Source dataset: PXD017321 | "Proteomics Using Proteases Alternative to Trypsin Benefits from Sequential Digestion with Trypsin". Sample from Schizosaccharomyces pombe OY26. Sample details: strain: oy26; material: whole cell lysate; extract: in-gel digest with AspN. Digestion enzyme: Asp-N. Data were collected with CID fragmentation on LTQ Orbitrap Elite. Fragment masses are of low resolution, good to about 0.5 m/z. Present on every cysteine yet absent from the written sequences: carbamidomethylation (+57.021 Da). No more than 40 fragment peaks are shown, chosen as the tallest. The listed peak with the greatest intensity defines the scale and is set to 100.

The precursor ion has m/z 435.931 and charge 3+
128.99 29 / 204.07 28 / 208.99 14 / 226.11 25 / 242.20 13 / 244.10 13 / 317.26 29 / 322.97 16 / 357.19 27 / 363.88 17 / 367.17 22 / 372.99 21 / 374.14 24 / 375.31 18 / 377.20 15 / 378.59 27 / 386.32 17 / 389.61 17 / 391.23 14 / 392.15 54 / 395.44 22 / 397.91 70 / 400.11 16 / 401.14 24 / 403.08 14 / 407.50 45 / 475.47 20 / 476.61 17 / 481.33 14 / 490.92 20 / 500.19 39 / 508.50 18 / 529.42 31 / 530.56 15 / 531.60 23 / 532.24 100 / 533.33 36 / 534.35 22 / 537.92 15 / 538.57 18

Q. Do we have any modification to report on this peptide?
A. No, nothing to report.

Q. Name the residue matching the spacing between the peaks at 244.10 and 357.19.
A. Delta = 113.09; match: leucine or isoleucine (L/I) (residue mass 113.08).

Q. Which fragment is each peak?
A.
204.07: y2
317.26: y3
529.42: y5
475.47: y8^2
532.24: y9^2
397.91: y10^3
244.10: b2
357.19: b3
226.11: b2-H2O

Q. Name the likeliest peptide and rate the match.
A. DKIKEYVLLKG
Estimated confidence: high

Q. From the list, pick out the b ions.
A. b2 and b3.

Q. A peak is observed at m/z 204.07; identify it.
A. m/z: 204.07 | Ion: y2 | Description: the last 2 residues (KG), charge 1+

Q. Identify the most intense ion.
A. Ion y9^2 is the peak at m/z 532.24: the last 9 residues (IKEYVLLKG), charge 2+.